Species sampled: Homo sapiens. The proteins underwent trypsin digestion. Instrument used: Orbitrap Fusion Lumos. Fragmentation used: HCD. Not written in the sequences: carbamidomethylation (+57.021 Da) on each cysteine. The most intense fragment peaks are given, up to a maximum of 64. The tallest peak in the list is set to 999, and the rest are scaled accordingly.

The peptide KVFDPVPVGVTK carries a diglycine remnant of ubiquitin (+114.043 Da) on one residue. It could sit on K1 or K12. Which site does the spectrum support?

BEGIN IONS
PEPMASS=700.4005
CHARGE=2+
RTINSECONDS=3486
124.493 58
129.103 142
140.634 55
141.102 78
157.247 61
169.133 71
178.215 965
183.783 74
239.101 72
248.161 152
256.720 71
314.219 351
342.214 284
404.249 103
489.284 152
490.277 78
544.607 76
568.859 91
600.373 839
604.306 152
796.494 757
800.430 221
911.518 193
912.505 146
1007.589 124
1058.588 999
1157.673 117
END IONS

ion(s): y6 at 600.373, y8 at 796.494 and y10 at 1058.588 | fits: K1 | does not fit: K12. The location is K1: K[GG]VFDPVPVGVTK.

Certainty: very strong
Fragment matches:
- y10, 1058.588
- y6, 600.373
- y8, 796.494
- a2, 314.219
- b2, 342.214
- b6, 800.430
- y9, 911.518
- b3, 489.284
- y2, 248.161
- b4, 604.306
- y1-H2O, 129.103
- y4, 404.249